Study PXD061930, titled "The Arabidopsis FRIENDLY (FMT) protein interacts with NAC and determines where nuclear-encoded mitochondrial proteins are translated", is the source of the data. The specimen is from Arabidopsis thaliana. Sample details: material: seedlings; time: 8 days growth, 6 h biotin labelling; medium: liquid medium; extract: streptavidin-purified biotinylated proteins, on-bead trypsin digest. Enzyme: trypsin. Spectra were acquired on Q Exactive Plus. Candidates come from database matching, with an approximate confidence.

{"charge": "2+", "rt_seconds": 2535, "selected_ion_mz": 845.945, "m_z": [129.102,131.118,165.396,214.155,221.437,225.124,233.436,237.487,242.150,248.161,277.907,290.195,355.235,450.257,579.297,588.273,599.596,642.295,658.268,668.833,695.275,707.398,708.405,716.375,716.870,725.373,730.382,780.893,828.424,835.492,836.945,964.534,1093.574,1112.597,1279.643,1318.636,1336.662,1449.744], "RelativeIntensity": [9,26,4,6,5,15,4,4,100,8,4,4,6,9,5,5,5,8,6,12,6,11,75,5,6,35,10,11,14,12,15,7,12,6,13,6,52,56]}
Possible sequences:
1) LQIGGEEEKKETTTK (0.99)
Modifications: none | Calculated monoisotopic mass: 1689.8785 Da | Intensity explained: 69% | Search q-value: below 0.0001
Fragment matches:
ion	m/z
y1-H2O	129.102
a2	214.155
b2-NH3	225.124
b2	242.150
y2	248.161
b3	355.235
y4	450.257
y5	579.297
y12(2+)	668.833
y6	707.398
y13-H2O(2+)	716.375
y13-NH3(2+)	716.870
y13(2+)	725.373
y14-NH3(2+)	780.893
y7	835.492
prec-H2O(2+)	836.945
y8	964.534
y9	1093.574
b10	1112.597
y11	1279.643
y12	1336.662
y13	1449.744